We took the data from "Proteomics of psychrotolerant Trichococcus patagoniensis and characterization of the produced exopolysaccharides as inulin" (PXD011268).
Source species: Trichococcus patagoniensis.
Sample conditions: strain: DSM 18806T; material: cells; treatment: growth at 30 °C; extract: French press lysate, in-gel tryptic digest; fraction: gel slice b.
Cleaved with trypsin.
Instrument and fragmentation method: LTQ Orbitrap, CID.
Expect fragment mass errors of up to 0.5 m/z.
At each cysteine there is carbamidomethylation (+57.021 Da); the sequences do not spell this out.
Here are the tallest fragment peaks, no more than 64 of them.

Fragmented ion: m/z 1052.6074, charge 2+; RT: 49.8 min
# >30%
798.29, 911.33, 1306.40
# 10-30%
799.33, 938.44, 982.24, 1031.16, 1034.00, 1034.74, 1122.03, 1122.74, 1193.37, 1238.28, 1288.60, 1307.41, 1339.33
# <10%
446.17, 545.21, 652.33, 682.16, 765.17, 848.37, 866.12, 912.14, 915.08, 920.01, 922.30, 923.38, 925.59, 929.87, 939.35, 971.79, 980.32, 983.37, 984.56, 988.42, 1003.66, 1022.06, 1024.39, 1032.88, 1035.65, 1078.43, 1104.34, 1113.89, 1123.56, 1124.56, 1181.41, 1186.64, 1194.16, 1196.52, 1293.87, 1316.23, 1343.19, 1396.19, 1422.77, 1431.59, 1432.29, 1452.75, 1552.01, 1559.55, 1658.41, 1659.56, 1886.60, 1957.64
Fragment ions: y4 (446.17) | y5 (545.21) | b7 (652.33) | b8 (765.17) | y8 (798.29) | y8 iso1 (799.33) | b9-H2O (848.37) | b9 (866.12) | y9 (911.33) | y9 iso1 (912.14) | b10 (923.38) | y21²⁺ (938.44) | b11 (980.32) | y10 (982.24) | y10 iso1 (983.37) | b13-H2O (1104.34) | y12 (1124.56) | y13 (1181.41) | b14 (1193.37) | y14 (1238.28) | b15-H2O (1288.60) | b15 (1306.40) | b15 iso1 (1307.41) | y15 (1339.33) | y16 (1452.75) | b18 (1559.55) | b21 (1886.60)
Rank 1: DLPGGIVLTGGAAALPGVVDLAK
Posterior probability: 99%
Alternative assignments: none found
Calculated monoisotopic mass: 2103.1940 Da; Share of listed intensity explained: 65%; Bonds covered: 12 of 22; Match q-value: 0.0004; From protein: Cell division protein FtsA (ftsA, A0A2T5IR26); Protein positions: 332-354